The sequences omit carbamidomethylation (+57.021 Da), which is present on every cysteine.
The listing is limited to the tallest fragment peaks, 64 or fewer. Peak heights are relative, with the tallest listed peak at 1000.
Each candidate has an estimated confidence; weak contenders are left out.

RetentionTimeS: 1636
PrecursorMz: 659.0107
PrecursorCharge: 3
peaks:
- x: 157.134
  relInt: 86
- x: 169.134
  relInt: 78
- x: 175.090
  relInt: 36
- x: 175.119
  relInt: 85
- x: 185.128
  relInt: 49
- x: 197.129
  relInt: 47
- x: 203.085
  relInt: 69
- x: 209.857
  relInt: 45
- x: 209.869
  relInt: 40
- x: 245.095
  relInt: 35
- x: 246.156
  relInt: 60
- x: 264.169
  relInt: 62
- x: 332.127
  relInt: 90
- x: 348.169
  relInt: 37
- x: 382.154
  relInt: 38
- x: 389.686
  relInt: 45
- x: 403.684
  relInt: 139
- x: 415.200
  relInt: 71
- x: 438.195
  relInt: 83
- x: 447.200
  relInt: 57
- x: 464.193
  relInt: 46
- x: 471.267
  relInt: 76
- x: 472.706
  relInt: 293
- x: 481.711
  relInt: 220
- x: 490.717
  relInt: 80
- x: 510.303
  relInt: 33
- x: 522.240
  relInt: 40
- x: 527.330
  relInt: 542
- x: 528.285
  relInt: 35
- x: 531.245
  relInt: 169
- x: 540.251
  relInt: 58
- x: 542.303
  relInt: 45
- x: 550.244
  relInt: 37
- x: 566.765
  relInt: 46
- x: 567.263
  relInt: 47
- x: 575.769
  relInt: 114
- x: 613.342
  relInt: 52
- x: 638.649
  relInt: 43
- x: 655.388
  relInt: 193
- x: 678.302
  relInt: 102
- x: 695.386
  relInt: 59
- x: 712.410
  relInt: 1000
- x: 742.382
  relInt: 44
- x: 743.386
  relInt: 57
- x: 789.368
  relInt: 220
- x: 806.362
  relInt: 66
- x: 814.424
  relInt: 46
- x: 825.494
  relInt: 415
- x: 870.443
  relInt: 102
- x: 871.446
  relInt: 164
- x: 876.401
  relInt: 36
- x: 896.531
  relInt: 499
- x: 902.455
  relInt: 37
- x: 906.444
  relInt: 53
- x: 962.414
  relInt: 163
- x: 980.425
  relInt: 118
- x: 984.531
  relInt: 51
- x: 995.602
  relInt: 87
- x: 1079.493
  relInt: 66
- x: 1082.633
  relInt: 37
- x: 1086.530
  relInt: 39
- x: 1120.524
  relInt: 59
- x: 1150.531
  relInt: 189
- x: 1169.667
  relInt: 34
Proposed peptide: M[Oxidation]PHPAQQSSVAIGQPAIAR (0.99)
Mods: oxidation on M1
Backbone bonds with an ion: 14 of 18
From protein: Insulinase family protein (H16_A0365, Q0KEQ5)
Measured neutral mass: 1974.010 Da
Order not shown by the fragments: M1-P2, P4-A5, P15-I17
Peak annotations: 157.13 = internal AI-CO; 175.12 = y1; 185.13 = internal AI; 245.10 = b2; 246.16 = y2; 264.17 = y5 2+; 382.15 = b3; 403.68 = b7 2+; 438.20 = b8-H2O 2+; 447.20 = b8 2+; 481.71 = b9-H2O 2+; 490.72 = b9 2+; 510.30 = y5-NH3; 527.33 = y5; 531.25 = b10-H2O 2+; 540.25 = b10 2+; 550.24 = b5; 566.77 = b11-H2O 2+; 567.26 = b11-H2O 2+ M+1; 575.77 = b11 2+; 655.39 = y6; 678.30 = b6; 695.39 = y7-NH3; 712.41 = y7; 806.36 = b7; 825.49 = y8; 896.53 = y9; 962.41 = b9-H2O; 980.43 = b9; 995.60 = y10; 1079.49 = b10; 1082.63 = y11; 1086.53 = b11-CH4SO; 1150.53 = b11; 1169.67 = y12
Looks chimeric with: MAELGAEAAPAQR (2+), giving 203.09 = b2; 332.13 = b3; 471.27 = y4; 542.30 = y5; 613.34 = y6; 742.38 = y7; 870.44 = y9

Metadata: Organism(s): Cupriavidus necator H16. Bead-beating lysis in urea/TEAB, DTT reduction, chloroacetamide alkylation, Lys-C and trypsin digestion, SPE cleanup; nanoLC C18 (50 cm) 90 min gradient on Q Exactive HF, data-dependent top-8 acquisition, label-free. The sample: strain: H16 (DSM 428); genome: GCA_000009285.2; material: whole cells; setting: chemostat steady state; medium: minimal medium, ammonium limitation (fructose carbon source); dilution rate: 0.25 per hour. Digestion: trypsin. Acquisition: HCD on Q Exactive HF.